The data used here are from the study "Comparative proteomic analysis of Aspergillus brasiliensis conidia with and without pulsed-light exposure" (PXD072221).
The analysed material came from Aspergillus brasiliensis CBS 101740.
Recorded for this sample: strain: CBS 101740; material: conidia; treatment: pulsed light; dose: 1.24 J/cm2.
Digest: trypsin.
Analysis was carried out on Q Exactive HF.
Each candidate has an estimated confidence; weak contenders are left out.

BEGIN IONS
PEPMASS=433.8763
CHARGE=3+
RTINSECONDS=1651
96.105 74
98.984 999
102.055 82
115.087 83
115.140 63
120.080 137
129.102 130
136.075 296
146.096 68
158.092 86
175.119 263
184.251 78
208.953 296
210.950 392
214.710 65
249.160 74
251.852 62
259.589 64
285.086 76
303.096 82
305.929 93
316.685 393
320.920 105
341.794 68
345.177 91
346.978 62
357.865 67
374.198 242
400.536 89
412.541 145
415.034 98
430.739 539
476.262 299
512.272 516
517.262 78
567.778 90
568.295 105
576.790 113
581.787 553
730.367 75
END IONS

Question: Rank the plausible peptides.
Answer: M[Oxidation]EYLDRPGFR
How sure: near certain

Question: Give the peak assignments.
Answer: 102.055 immonium E; 120.080 immonium F; 136.075 immonium Y; 158.092 y1-NH3; 175.119 y1; 316.685 y5++; 374.198 y6++; 412.541 prec-CH4SO+++; 430.739 y7++; 476.262 y4; 512.272 y8++; 576.790 y9++; 730.367 y6-NH3

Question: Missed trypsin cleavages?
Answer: Zero.

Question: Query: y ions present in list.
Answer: y1, y4, y5, y6, y7, y8 and y9.